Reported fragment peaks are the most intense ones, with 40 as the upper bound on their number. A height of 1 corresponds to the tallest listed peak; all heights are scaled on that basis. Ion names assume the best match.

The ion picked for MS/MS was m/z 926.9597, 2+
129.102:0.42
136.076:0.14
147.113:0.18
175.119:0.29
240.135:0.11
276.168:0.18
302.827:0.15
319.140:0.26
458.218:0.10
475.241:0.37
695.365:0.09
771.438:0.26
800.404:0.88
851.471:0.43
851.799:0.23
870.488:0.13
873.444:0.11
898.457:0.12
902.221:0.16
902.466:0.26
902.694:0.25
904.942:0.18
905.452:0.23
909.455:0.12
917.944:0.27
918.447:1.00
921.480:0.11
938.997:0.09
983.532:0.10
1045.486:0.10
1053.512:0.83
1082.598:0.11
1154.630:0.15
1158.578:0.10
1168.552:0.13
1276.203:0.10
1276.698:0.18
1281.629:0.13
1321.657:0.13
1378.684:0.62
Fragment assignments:
| m/z | ion |
|---|---|
| 136.08 | imm. Y |
| 175.12 | y1 |
| 319.14 | b3 |
| 458.22 | b4-NH3 |
| 475.24 | b4 |
| 800.40 | b7 |
| 905.45 | y7-NH3 |
| 917.94 | parent-H2O++ |
| 918.45 | parent-NH3++ |
| 1045.49 | b9 |
| 1053.51 | y8 |
| 1158.58 | b10 |
| 1168.55 | y9 |
| 1281.63 | y10 |
| 1321.66 | b11 |
| 1378.68 | y11 |
Possible sequences:
1. NGFRPLDMNLYTQQR | 99%
Monoisotopic mass: 1851.9050 Da
Matched intensity: 57%
Bond coverage: 9 of 14
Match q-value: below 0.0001
Protein match: La-related protein 4B (Larp4b, Q6A0A2)
Species: Mus musculus
Precursor neutral mass: 1851.905 Da

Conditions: Sample organism: Mus musculus. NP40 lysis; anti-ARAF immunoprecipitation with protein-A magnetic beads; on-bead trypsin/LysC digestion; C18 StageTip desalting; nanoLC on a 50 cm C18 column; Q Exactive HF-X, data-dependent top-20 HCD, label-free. Sample details: strain: NRAS-mutated mouse melanoma cells; material: cultured melanoma cells; medium: HAM F-12 with 10% fetal bovine serum; extract: anti-ARAF immunoprecipitation, on-bead tryptic digest. The proteins were cleaved with trypsin. Peptides were fragmented with HCD and the spectra were recorded on Q Exactive HF-X.